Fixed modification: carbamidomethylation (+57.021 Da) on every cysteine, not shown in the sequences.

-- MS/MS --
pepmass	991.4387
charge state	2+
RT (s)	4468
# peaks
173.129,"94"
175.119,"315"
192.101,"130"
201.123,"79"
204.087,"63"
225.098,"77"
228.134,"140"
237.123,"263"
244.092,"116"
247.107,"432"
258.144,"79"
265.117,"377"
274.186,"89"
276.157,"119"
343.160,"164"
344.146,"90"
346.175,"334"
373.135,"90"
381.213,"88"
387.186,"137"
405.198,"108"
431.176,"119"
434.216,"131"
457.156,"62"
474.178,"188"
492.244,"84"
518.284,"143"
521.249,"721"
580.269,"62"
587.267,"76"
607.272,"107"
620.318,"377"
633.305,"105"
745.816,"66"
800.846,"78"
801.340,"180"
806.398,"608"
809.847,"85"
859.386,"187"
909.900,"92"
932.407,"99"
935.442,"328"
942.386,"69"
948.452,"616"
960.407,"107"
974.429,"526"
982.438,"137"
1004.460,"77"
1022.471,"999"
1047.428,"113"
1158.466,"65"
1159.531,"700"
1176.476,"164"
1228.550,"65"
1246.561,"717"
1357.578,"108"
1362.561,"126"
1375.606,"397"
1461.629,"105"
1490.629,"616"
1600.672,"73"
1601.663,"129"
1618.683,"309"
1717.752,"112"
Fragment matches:
- 173.129: internal TV-CO
- 175.119: y1
- 201.123: internal TV
- 225.098: internal SH
- 228.134: internal VQ
- 237.123: a2
- 244.092: internal QD
- 247.107: b2-H2O
- 265.117: b2
- 274.186: y2
- 343.160: internal VQD
- 346.175: b3-H2O
- 373.135: internal QDE
- 434.216: y3
- 492.244: b4
- 521.249: y4
- 580.269: y9++
- 607.272: b5
- 620.318: y5
- 745.816: y12++
- 800.846: y13-H2O++
- 801.340: y13-NH3++
- 806.398: y6
- 809.847: y13++
- 859.386: y14++
- 909.900: y15++
- 932.407: a8
- 935.442: y7
- 942.386: b8-H2O
- 960.407: b8
- 982.438: parent-H2O++
- 1004.460: y8-H2O
- 1022.471: y8
- 1047.428: b9
- 1158.466: b10-H2O
- 1159.531: y9
- 1176.476: b10
- 1228.550: y10-H2O
- 1246.561: y10
- 1357.578: y11-H2O
- 1362.561: b11
- 1375.606: y11
- 1461.629: b12
- 1490.629: y12
- 1600.672: y13-H2O
- 1601.663: y13-NH3
- 1618.683: y13
- 1717.752: y14
Possible peptides:
1. YTVQDESHSEWVSCVR [almost certain, 99%]
Molecular formula: C84H124N24O30S | Theoretical neutral mass: 1980.8636 Da | Explained intensity: 81% | Species: Homo sapiens | Stretches of unproven order: none

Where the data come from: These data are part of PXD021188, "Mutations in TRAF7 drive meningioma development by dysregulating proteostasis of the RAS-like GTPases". The biological material was derived from Homo sapiens. Sample conditions: material: primary meningeal cells; extract: tryptic digest, total proteome. Digestion enzyme: trypsin. The instrument in this experiment was Q Exactive HF.